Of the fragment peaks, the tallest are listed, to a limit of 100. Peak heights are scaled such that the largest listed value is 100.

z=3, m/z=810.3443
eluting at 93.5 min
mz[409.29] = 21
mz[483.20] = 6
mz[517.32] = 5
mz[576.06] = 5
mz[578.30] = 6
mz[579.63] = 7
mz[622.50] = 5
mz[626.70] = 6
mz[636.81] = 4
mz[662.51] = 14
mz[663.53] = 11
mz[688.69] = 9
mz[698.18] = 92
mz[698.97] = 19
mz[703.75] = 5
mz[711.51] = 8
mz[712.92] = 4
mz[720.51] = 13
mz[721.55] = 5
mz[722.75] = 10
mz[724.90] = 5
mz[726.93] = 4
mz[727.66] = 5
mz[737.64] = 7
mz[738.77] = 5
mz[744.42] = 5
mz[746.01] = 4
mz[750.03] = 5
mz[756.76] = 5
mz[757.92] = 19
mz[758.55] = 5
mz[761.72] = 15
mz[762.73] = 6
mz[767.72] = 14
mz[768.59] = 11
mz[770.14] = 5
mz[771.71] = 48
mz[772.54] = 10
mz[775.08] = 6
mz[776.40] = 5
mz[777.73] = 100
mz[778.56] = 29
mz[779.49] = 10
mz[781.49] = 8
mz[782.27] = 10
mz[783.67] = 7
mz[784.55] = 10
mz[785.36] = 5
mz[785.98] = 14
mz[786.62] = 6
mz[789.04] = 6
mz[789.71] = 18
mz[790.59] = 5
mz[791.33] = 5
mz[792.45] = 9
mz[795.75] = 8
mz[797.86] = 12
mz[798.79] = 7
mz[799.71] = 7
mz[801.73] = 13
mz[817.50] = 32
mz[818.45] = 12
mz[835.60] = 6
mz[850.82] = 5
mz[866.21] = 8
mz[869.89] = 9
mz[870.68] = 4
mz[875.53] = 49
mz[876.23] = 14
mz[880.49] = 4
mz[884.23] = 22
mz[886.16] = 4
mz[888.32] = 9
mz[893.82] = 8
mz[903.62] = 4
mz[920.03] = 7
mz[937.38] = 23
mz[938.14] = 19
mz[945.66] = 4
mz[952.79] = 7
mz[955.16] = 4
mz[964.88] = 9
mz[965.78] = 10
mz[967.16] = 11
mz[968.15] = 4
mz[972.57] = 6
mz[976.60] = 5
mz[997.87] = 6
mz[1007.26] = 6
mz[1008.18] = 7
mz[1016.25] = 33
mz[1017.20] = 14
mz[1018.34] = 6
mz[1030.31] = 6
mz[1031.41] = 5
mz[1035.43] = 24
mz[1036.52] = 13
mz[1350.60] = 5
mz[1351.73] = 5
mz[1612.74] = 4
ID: AEPTPS[+79.9663]PQFPFADM[+15.9949]PPPDTYK
Probability: 70%
Alternatives: AEPT[+79.9663]PSPQFPFADM[+15.9949]PPPDTYK (confidence 20%)
Taxon: Mus musculus
Interpreted peaks under the best match: 409.29 (y(7)^2+) | 576.06 (y(10)^2+) | 662.51 (b(7)-98) | 698.18 (y(12)^2+) | 720.51 (y(6)) | 721.55 (y(6) iso1) | 757.92 (b(14)-98^2+) | 771.71 (y(13)^2+) | 777.73 (parent-98^3+) | 797.86 (b(14)-18^2+) | 817.50 (y(7)) | 818.45 (y(7) iso1) | 835.60 (y(14)^2+) | 884.23 (y(15)^2+) | 888.32 (b(8)) | 903.62 (b(17)-98^2+) | 937.38 (b(9)-98) | 967.16 (y(17)-98^2+) | 1016.25 (y(17)^2+) | 1035.43 (b(9)) | 1036.52 (b(9) iso1) | 1350.60 (b(12)) | 1351.73 (b(12) iso1) | 1612.74 (b(14))

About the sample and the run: Sample source (organism): Mus musculus. Conditions of this sample: material: heart; extract: phosphopeptide enrichment (Fe-IMAC); method: LTQ Orbitrap Velos, CID ion trap MS/MS. Protease for the digest: trypsin. Fragmentation: CID. MS2 resolution: low (0.5 m/z tolerance).